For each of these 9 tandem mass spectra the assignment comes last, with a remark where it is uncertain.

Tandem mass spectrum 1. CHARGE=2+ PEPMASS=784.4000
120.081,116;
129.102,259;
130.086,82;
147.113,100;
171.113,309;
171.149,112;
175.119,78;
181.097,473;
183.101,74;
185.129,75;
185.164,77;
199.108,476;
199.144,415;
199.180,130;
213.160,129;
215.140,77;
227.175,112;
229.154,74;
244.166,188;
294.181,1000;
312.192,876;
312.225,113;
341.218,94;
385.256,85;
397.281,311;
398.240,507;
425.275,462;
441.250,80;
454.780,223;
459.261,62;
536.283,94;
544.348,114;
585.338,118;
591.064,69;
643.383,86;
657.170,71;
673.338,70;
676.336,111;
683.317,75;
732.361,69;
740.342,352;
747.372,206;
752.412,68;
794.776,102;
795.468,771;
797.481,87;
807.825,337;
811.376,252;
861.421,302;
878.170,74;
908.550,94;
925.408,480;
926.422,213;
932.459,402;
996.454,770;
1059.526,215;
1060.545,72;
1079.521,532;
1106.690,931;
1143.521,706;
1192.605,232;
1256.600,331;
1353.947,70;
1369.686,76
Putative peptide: PTLLFANAGM[+15.9949]NQFK - 99%
Precursor error: -0.6 ppm; Intensity explained: 62%; Bonds covered: 11 of 13
Ions assigned: y1 = 147.113, y2 = 294.181, y4 = 536.283, y5 = 683.317, y6 = 740.342, y7 = 811.376, y8 = 925.408, y9 = 996.454, y10 = 1143.521, y11 = 1256.600, y12 = 1369.686, b2 = 199.108, b3 = 312.192, b4 = 425.275, b6 = 643.383, y1-H2O = 129.102, y1-NH3 = 130.086, y7-CH4SO = 747.372, y8-CH4SO = 861.421, y9-CH4SO = 932.459, y10-CH4SO = 1079.521, y11-CH4SO = 1192.605, b2-H2O = 181.097, a2 = 171.113, a4 = 397.281, int LL-CO = 199.180, int TL = 215.140, int LL = 227.175, imm(F) = 120.081

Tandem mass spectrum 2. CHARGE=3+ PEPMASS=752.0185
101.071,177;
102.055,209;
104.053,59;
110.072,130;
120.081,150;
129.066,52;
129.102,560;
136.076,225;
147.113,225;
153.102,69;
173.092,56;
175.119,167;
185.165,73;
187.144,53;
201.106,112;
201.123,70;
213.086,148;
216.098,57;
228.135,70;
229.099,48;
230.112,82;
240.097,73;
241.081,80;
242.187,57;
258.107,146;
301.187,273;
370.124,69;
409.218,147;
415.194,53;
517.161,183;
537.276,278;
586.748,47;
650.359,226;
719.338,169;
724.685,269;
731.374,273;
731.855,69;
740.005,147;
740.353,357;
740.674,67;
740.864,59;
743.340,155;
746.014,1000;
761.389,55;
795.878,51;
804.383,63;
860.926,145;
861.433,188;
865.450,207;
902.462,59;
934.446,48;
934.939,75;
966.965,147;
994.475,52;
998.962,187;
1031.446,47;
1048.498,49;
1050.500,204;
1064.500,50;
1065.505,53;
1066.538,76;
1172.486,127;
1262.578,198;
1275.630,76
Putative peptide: QEEM[+15.9949]LQREEAENTLQSFR - 99%
Precursor error: +0.2 ppm; Intensity explained: 53%; Bonds covered: 10 of 17
Ions assigned: y1 = 175.119, y3 = 409.218, y4 = 537.276, y5 = 650.359, y7 = 865.450, y12++ = 740.353, y13++ = 804.383, y14++ = 860.926, y15++ = 934.446, y16++ = 998.962, b2 = 258.107, y9-NH3 = 1048.498, y12-NH3++ = 731.855, y13-NH3++ = 795.878, y16-CH4SO++ = 966.965, b2-H2O = 240.097, b2-NH3 = 241.081, b3-NH3 = 370.124, b4-NH3 = 517.161, b9-NH3 = 1172.486, b9-NH3++ = 586.748, b17-H2O++ = 1031.446, a1 = 101.071, a2 = 230.112, prec-H2O+++ = 746.014, int NT = 216.098, int REE = 415.194, imm(E) = 102.055, imm(M) = 104.053, imm(F) = 120.081, y14++ M+1 = 861.433

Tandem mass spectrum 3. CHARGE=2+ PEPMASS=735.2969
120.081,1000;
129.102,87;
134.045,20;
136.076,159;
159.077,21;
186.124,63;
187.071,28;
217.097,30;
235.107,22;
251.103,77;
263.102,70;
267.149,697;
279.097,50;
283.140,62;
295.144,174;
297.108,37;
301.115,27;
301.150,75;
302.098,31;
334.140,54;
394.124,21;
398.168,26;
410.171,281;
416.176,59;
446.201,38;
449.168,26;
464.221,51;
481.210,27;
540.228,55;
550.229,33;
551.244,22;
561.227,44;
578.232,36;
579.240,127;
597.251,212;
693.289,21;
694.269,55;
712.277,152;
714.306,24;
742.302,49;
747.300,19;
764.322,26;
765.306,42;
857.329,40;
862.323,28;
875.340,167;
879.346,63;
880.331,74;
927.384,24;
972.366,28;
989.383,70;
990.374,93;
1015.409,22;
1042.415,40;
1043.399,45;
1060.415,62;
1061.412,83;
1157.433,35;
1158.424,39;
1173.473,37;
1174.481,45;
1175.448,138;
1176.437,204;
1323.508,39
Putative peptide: FFDANYDGKDYD - 99%
Precursor error: +0.7 ppm; Intensity explained: 75%; Bonds covered: 9 of 11
Ions assigned: y1 = 134.045, y2 = 297.108, y4 = 540.228, y5 = 597.251, y6 = 712.277, y7 = 875.340, y8 = 989.383, y9 = 1060.415, y10 = 1175.448, b2 = 295.144, b3 = 410.171, b4 = 481.210, b10 = 1173.473, y2-H2O = 279.097, y3-H2O = 394.124, y5-H2O = 579.240, y6-H2O = 694.269, y7-H2O = 857.329, y9-H2O = 1042.415, y9-NH3 = 1043.399, y10-H2O = 1157.433, y10-NH3 = 1158.424, a2 = 267.149, int DA-CO = 159.077, int GK = 186.124, int DA = 187.071, int FD-CO = 235.107, int FD = 263.102, int DAN = 301.115, int DGK = 301.150, int FDA = 334.140, int DGKD = 416.176, imm(F) = 120.081, imm(Y) = 136.076, b10 M+1 = 1174.481

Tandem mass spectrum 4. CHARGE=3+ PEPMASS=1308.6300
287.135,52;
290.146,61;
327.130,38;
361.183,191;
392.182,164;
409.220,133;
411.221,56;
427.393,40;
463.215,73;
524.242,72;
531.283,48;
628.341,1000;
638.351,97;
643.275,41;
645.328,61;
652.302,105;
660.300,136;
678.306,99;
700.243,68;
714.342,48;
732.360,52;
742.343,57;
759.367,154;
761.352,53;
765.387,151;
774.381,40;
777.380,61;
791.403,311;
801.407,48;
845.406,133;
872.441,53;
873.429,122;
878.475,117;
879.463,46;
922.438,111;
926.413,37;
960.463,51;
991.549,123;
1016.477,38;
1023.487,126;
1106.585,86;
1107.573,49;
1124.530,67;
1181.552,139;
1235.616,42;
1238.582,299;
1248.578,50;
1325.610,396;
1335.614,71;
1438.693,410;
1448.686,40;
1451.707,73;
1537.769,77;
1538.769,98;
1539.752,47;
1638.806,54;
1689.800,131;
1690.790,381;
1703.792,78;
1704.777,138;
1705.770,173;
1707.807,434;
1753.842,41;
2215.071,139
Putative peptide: TFNSIMKC[+57.0215]DVDIRKDLYAN[+0.9840]TVLSGGTTMYPGIADR - 55%; alternatively TFN[+0.9840]SIMKC[+57.0215]DVDIRKDLYANTVLSGGTTMYPGIADR - 25%; alternatively TFNSIMKC[+57.0215]DVDIRKDLYANTVLSGGTTMYPGIADR as its M+1 isotope - 10%
Ions assigned for the leading candidate: y2 = 290.146, y3 = 361.183, y5 = 531.283, y6 = 628.341, y7 = 791.403, y8 = 922.438, y9 = 1023.487, y10 = 1124.530, y11 = 1181.552, y12 = 1238.582, y13 = 1325.610, y14 = 1438.693, y15 = 1537.769, y16 = 1638.806, y17 = 1753.842, y7-NH3 = 774.381, b16-NH3++ = 960.463, int DLY = 392.182, int DLYA = 463.215, y15 M+1 = 1538.769

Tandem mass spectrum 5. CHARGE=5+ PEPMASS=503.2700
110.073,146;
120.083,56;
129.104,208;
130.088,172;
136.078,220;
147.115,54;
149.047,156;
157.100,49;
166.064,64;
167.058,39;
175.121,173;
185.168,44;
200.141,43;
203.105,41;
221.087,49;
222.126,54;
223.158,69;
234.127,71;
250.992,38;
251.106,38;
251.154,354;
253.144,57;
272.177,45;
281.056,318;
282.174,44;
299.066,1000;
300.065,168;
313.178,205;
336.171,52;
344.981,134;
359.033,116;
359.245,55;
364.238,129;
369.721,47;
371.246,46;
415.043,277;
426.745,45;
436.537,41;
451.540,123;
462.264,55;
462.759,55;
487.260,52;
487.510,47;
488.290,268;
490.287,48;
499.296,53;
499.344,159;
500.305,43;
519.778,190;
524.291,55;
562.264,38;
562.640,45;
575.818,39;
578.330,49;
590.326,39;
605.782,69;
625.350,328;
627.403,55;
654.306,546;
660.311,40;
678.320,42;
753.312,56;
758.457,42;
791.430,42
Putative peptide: FRLHLGSTPHNLTDANIHELAR - 90%
Precursor error: +1.6 ppm; Intensity explained: 23%; Bonds covered: 8 of 21
Ions assigned: y1 = 175.121, y3 = 359.245, y4 = 488.290, y5 = 625.350, y5++ = 313.178, y6++ = 369.721, y7++ = 426.745, y8++ = 462.264, y9++ = 519.778, int TPH = 336.171, int LHL = 364.238, imm(H) = 110.073, imm(F) = 120.083

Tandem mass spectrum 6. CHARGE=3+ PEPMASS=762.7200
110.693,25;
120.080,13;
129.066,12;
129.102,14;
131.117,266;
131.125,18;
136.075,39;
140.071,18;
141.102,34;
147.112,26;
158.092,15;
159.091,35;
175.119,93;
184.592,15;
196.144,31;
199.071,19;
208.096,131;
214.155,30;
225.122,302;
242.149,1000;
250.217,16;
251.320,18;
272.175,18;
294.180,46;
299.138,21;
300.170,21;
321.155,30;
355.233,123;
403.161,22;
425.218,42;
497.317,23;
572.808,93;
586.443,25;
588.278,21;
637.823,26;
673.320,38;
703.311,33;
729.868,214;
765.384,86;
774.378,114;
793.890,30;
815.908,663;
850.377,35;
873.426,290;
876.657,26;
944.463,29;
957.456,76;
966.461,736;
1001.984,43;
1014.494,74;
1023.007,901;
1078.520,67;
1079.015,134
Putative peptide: LQIWDTAGQERYRTITTAY - 90%
Precursor error: -2.6 ppm; Intensity explained: 79%; Bonds covered: 7 of 18
Ions assigned: y9++ = 572.808, y12++ = 729.868, y13++ = 765.384, y14++ = 815.908, y15++ = 873.426, y16++ = 966.461, y17++ = 1023.007, b2 = 242.149, b3 = 355.233, y16-H2O++ = 957.456, y17-NH3++ = 1014.494, y18-NH3++ = 1078.520, b2-NH3 = 225.122, a2 = 214.155, int AG = 129.066, int IW-CO = 272.175, int IW = 300.170, int WDT = 403.161, imm(Y) = 136.075, imm(W) = 159.091, y18-NH3++ M+1 = 1079.015

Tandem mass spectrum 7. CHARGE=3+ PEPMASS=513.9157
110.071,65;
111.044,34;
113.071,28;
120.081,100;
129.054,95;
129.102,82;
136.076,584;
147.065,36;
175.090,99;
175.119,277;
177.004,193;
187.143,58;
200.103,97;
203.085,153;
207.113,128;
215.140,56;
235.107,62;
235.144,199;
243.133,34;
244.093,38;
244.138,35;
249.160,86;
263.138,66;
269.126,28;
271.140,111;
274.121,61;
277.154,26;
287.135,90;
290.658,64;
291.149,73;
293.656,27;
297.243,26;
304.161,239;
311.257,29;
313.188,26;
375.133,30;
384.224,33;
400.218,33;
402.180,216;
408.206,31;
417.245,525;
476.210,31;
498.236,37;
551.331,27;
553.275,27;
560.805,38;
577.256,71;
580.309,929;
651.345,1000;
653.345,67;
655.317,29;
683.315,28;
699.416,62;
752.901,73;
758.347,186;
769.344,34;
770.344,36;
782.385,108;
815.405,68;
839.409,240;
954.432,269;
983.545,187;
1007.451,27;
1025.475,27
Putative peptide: MAAQIADGMAYIER - 99%
Precursor error: +2.0 ppm; Intensity explained: 75%; Bonds covered: 12 of 13
Ions assigned: y1 = 175.119, y2 = 304.161, y3 = 417.245, y4 = 580.309, y4++ = 290.658, y5 = 651.345, y6 = 782.385, y7 = 839.409, y8 = 954.432, y9 = 1025.475, b2 = 203.085, b3 = 274.121, b4 = 402.180, b8 = 758.347, y2-NH3 = 287.135, y3-NH3 = 400.218, y9-H2O = 1007.451, b5-NH3 = 498.236, b7-H2O = 683.315, a2 = 175.090, int AQ = 200.103, int AY-CO = 207.113, int IE-CO = 215.140, int AY = 235.107, int IE = 243.133, int ADG = 244.093, int YI-CO = 249.160, int AAQ = 271.140, int YI = 277.154, int AQI = 313.188, int ADGM = 375.133, int AAQI = 384.224, imm(Y) = 136.076

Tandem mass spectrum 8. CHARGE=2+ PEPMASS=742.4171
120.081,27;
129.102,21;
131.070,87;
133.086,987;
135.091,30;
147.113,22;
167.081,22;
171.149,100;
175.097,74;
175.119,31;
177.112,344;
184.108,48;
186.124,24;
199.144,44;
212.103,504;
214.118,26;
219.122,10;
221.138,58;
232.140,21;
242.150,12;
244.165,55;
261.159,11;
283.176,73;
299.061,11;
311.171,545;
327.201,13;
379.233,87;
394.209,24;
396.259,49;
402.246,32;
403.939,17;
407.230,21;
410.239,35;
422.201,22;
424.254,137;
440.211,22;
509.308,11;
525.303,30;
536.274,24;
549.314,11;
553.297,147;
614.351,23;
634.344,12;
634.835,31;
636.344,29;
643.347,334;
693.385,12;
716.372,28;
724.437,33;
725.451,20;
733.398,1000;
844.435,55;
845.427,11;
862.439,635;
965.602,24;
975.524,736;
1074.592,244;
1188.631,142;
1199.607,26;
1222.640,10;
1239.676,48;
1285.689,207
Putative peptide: VVPNVIEPSFGLGR - 99%
Precursor error: +0.1 ppm; Intensity explained: 69%; Bonds covered: 11 of 13
Ions assigned: y1 = 175.119, y2 = 232.140, y4 = 402.246, y5 = 549.314, y6 = 636.344, y7 = 733.398, y8 = 862.439, y9 = 975.524, y10 = 1074.592, y11 = 1188.631, y12 = 1285.689, y12++ = 643.347, b2 = 199.144, b4 = 410.239, b5 = 509.308, y7-NH3 = 716.372, y8-H2O = 844.435, y12-H2O++ = 634.344, y12-NH3++ = 634.835, a2 = 171.149, int PN-CO = 184.108, int NV-CO = 186.124, int PN = 212.103, int NV = 214.118, int VPN = 311.171, int NVI = 327.201, int PNVI = 424.254, int PNVIE = 553.297, imm(F) = 120.081

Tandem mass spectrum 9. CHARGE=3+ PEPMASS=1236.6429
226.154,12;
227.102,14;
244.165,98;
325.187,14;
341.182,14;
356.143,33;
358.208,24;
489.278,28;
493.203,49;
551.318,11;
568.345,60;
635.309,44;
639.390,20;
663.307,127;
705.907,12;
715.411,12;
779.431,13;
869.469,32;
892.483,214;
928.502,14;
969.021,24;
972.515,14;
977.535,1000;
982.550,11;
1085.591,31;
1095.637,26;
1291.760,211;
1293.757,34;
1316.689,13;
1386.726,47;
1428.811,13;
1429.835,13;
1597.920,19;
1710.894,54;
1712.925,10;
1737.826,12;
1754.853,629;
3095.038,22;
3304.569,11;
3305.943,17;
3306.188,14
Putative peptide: EKIWHHTFYNELRVAPEEHPVLLTEAPLNPK - 90%
Precursor error: -5.2 ppm; Intensity explained: 82%; Bonds covered: 11 of 30
Ions assigned: y2 = 244.165, y3 = 358.208, y5 = 568.345, y8 = 869.469, y9 = 982.550, y10 = 1095.637, y12 = 1291.760, y13 = 1428.811, y14++ = 779.431, y16++ = 892.483, y18++ = 977.535, b13 = 1754.853, y2-H2O = 226.154, y3-NH3 = 341.182, y5-NH3 = 551.318, y13-H2O++ = 705.907, y18-NH3++ = 969.021, b13-NH3 = 1737.826, int PE = 227.102, int PLN = 325.187, int PEE = 356.143, int PEEH = 493.203

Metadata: Sample organism: Homo sapiens. The fragmentation method was HCD.